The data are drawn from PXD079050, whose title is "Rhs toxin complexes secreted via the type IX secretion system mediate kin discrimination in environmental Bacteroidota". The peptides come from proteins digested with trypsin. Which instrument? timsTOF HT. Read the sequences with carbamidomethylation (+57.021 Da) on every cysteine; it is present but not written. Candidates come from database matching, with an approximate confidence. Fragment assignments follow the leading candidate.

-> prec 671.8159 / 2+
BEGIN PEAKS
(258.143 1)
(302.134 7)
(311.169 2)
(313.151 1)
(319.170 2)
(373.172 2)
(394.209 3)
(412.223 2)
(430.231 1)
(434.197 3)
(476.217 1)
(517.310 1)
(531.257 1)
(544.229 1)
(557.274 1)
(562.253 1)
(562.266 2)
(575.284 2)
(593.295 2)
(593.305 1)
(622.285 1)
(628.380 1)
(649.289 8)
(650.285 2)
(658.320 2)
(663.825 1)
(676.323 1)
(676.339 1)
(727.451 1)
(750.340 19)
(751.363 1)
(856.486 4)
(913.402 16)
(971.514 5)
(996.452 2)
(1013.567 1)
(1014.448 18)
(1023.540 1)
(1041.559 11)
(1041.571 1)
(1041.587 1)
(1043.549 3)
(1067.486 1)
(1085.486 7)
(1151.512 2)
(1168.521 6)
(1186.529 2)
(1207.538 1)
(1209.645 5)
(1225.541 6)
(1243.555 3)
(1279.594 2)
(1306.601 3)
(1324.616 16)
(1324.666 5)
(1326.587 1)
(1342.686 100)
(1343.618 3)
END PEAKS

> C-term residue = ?
Residue: arginine (R).

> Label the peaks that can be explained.
258.143 (b3+) | 311.169 (b4-H2O+) | 319.170 (y3+) | 412.223 (b5-H2O+) | 430.231 (b5+) | 434.197 (y4+) | 562.253 (y5+) | 575.284 (b6-H2O+) | 593.295 (b6+) | 622.285 (y12++) | 649.289 (y6+) | 676.323 (b7-H2O+) | 750.340 (y7+) | 913.402 (y8+) | 996.452 (y9-H2O+) | 1014.448 (y9+) | 1067.486 (y10-H2O+) | 1085.486 (y10+) | 1168.521 (b12+) | 1186.529 (y11+) | 1225.541 (y12-H2O+) | 1243.555 (y12+)

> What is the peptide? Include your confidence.
VGTATYTSQN[Deamidated]GSR (probable, 95%)

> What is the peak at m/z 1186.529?
The m/z 1186.529 peak is y11+, meaning the last 11 residues (TATYTSQNGSR), charge 1+.

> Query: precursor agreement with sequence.
theoretical_mz=671.8153; error=+0.9 ppm.

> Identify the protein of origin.
T9SS C-terminal target domain-containing protein (D1631_05290, A0A3M7TDN6), residues 152 to 164 (shared; other genes: 1).